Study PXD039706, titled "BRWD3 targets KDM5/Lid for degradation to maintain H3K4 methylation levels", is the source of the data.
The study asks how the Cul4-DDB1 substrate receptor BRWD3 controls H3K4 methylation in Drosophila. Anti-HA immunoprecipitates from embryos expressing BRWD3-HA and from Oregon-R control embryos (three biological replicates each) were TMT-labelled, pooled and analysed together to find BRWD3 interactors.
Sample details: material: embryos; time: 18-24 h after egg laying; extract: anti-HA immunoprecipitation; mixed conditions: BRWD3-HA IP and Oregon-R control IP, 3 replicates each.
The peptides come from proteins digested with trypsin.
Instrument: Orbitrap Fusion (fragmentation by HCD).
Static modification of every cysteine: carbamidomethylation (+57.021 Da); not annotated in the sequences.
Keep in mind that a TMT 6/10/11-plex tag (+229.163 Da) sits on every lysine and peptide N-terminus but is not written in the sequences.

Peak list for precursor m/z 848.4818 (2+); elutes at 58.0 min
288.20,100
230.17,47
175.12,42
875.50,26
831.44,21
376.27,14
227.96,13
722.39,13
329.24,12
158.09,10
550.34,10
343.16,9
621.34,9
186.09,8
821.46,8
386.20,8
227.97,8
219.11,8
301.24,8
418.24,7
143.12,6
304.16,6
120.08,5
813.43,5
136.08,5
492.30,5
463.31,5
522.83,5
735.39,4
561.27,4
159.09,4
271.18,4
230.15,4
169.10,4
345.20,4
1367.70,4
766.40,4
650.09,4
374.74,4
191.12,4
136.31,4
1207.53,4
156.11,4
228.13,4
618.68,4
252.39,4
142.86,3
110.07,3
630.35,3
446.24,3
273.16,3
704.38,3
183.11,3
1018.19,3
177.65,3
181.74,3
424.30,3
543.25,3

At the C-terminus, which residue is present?
K, lysine.

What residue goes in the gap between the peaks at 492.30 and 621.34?
gap=129.04; residue=glutamate (E); residue mass=129.04

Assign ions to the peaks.
376.27 y_1 +K
463.31 y_2 +S
550.34 y_3 +S
875.50 y_6 +PID
329.24 b_1 +V
492.30 b_2 +Y
621.34 b_3 +E
722.39 b_4 +T
821.46 b_5 +V
704.38 b_4-18
301.24 a_1
136.08 Y immonium
230.17 cleaved tag

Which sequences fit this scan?
1. VYETVPIDSSK 99%

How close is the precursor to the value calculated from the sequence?
The theoretical value, m/z 848.4821, yields a relative error of -0.4 ppm.

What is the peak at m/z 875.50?
m/z 875.50, ion y_6, the last 6 residues (PIDSSK), charge 1+.

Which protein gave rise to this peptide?
E3 ubiquitin-protein ligase hyd (hyd, P51592), residues 2118 to 2128.